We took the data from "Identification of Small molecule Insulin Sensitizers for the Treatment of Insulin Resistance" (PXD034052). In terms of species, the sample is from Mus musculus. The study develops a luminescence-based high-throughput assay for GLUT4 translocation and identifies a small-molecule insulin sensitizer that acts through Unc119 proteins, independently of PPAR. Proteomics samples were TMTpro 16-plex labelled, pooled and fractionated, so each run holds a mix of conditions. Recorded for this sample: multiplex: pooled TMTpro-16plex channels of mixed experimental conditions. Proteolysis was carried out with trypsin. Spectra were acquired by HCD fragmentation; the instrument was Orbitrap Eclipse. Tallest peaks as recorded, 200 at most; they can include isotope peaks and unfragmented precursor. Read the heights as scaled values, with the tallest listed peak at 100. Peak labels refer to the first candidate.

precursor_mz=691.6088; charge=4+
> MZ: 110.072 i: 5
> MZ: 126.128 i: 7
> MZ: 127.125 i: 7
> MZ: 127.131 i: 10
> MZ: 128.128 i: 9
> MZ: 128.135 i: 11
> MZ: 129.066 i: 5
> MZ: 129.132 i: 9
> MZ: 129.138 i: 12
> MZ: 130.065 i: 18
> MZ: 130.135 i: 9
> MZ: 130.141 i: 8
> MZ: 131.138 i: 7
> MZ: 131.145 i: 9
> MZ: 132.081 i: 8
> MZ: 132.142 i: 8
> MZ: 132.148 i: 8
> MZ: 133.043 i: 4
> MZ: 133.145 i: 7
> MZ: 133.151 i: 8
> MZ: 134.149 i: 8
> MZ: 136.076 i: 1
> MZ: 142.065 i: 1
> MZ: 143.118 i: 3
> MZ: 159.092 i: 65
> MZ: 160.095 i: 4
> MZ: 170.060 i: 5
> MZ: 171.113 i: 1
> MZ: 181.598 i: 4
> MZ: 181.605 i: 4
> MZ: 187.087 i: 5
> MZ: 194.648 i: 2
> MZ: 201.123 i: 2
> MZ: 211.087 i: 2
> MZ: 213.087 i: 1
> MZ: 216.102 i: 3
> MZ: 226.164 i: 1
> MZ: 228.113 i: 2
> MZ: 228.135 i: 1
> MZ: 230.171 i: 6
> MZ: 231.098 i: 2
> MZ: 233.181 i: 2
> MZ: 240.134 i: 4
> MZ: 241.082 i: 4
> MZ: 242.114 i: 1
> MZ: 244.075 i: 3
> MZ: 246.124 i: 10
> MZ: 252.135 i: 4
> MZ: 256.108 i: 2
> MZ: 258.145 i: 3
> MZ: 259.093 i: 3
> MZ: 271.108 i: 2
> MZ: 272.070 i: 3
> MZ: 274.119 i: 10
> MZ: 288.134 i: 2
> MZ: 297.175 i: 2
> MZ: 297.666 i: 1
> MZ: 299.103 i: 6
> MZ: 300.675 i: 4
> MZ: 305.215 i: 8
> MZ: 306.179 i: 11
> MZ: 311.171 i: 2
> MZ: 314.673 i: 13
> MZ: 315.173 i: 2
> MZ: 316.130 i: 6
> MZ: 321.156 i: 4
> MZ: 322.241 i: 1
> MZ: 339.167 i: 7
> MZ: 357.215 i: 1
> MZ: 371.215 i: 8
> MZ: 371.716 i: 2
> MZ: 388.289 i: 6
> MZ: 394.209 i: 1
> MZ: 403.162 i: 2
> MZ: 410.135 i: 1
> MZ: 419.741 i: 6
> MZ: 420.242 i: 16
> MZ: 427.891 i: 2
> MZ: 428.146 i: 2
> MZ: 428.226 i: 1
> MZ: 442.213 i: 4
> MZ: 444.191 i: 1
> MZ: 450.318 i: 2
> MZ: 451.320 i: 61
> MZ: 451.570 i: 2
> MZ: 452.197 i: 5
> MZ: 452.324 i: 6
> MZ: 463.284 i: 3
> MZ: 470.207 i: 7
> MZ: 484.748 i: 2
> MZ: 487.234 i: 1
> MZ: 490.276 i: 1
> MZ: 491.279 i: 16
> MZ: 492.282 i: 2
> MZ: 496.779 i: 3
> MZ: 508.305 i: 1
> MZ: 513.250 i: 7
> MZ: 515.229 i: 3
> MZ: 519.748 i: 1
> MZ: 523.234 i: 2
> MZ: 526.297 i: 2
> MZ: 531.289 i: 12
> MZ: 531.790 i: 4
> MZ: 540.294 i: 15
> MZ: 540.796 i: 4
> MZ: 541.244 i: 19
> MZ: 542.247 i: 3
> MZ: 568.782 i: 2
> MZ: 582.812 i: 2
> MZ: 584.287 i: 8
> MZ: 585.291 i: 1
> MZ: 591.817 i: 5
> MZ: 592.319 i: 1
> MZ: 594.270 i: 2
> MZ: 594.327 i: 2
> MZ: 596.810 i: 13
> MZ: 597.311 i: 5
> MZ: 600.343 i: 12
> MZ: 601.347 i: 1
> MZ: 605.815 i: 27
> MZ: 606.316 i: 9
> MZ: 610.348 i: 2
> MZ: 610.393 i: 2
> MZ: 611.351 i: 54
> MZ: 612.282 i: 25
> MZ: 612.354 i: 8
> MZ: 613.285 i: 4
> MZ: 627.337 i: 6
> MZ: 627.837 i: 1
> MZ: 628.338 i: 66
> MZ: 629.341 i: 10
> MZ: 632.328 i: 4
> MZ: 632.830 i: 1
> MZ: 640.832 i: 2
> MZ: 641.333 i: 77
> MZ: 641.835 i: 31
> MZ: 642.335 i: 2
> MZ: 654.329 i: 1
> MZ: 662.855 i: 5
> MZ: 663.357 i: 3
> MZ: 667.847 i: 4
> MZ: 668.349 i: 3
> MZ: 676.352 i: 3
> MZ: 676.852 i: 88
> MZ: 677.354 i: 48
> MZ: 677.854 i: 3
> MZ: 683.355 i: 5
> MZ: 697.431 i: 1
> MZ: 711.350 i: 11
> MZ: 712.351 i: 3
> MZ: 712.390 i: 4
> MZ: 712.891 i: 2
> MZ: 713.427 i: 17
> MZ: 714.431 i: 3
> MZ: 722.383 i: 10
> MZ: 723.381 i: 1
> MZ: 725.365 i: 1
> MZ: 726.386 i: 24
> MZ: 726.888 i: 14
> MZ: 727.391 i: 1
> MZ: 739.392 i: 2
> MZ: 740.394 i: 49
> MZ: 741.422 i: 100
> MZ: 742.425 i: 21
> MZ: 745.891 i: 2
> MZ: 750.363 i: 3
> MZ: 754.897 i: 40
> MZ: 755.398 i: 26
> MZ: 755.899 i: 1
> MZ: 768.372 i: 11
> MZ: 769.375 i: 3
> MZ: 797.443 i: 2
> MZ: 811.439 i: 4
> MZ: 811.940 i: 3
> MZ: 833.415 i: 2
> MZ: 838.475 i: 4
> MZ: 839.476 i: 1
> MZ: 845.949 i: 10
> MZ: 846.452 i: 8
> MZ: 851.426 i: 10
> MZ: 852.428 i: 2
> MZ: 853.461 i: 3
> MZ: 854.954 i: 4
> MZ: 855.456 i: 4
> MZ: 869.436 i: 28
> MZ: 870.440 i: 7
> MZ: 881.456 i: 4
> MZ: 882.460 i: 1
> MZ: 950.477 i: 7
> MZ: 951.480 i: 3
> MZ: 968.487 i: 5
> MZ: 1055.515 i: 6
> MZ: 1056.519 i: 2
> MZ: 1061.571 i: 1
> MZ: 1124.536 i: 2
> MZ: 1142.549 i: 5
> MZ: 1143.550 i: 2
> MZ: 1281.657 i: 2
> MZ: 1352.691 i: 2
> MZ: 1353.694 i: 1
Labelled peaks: 451.320 y1 +K(+304.21) | 226.164 y1(2+) | 611.351 y2 +C(+57.02) | 306.179 y2(2+) | 740.394 y3 +E | 869.436 y4 +E | 1055.515 y5 +W | 1142.549 y6 +S | 420.242 b1 +(+304.21)-D | 491.279 b2 +A | 628.338 b3 +H | 314.673 b3(2+) | 741.422 b4 +L | 371.215 b4(2+) | 838.475 b5 +P | 419.741 b5(2+) | 496.779 b7(2+) +PG | 540.294 b8(2+) +S | 605.815 b9(2+) +M | 1281.657 b10 +A | 641.333 b10(2+) | 1352.691 b11 +A | 676.852 b11(2+) | 726.386 b12(2+) +V | 754.897 b13(2+) +G | 811.439 b14(2+) +L | 854.954 b15(2+) +S | 594.327 y2-NH3 | 297.666 y2-NH3(2+) | 722.383 y3-H2O | 851.426 y4-H2O | 519.748 y5-NH3(2+) | 1124.536 y6-H2O | 1061.571 b8-H2O | 531.289 b8-H2O(2+) | 596.810 b9-H2O(2+) | 632.328 b10-H2O(2+) | 667.847 b11-H2O(2+) | 745.891 b13-H2O(2+) | 845.949 b15-H2O(2+) | 463.284 a2 | 600.343 a3 | 713.427 a4 | 143.118 internal AV-CO | 171.113 internal AV | 201.123 internal LS | 228.135 internal AVG | 231.098 internal EE-CO | 240.134 internal GLS-H2O | 241.082 internal EE-H2O | 242.114 internal PGS | 246.124 internal SW-CO | 252.135 internal PPG | 256.108 internal SW-H2O | 258.145 internal GLS | 259.093 internal EE | 274.119 internal SW | 288.134 internal WE-CO | 316.130 internal WE | 339.167 internal PPGS | 357.215 internal VGLS | 403.162 internal SWE | 444.191 internal PGSMA | 470.207 internal PPGSM | 515.229 internal PGSMAA | 541.244 internal PPGSMA | 110.072 immonium H | 133.043 immonium C(cam) | 159.092 immonium W | 305.215 tag ion | 126.128 reporter ion | 127.125 reporter ion | 127.131 reporter ion | 128.128 reporter ion | 128.135 reporter ion | 129.132 reporter ion | 129.138 reporter ion | 130.135 reporter ion | 130.141 reporter ion | 131.138 reporter ion | 131.145 reporter ion | 132.142 reporter ion | 132.148 reporter ion | 133.145 reporter ion | 133.151 reporter ion | 134.149 reporter ion | 160.095 immonium W isotope | 315.173 b3(2+) isotope | 371.716 b4(2+) isotope | 452.324 y1 isotope | 492.282 b2 isotope | 531.790 b8-H2O(2+) isotope | 540.796 b8(2+) isotope | 542.247 internal PPGSMA isotope | 597.311 b9-H2O(2+) isotope | 601.347 a3 isotope | 606.316 b9(2+) isotope | 612.354 y2 isotope | 629.341 b3 isotope | 632.830 b10-H2O(2+) isotope | 641.835 b10(2+) isotope | 642.335 b10(2+) 2nd isotope | 668.349 b11-H2O(2+) isotope | 677.354 b11(2+) isotope | 677.854 b11(2+) 2nd isotope | 714.431 a4 isotope | 723.381 y3-H2O isotope | 726.888 b12(2+) isotope | 727.391 b12(2+) 2nd isotope | 742.425 b4 isotope | 755.398 b13(2+) isotope | 755.899 b13(2+) 2nd isotope | 811.940 b14(2+) isotope | 839.476 b5 isotope | 846.452 b15-H2O(2+) isotope | 852.428 y4-H2O isotope | 855.456 b15(2+) isotope | 870.440 y4 isotope | 1056.519 y5 isotope | 1143.550 y6 isotope | 1353.694 b11 isotope
Possible peptides:
1. (+304.21)-DAHLPPGSMAAVGLSWEEC(+57.02)K(+304.21) [0.99]
PTMs: a TMTpro tag on the N-terminus, carbamidomethylation on C19 and a TMTpro tag on K20 | Chemical formula: C109[13C]14H193N27[15N]4O36S2 | Calculated monoisotopic mass: 2762.4017 Da | Share of listed intensity explained: 83% | Backbone bonds with an ion: 18 of 19 | Protein: Fatty acid synthase (Fasn, P19096) | Residues: 612-631 | Order taken from the database: P6-G7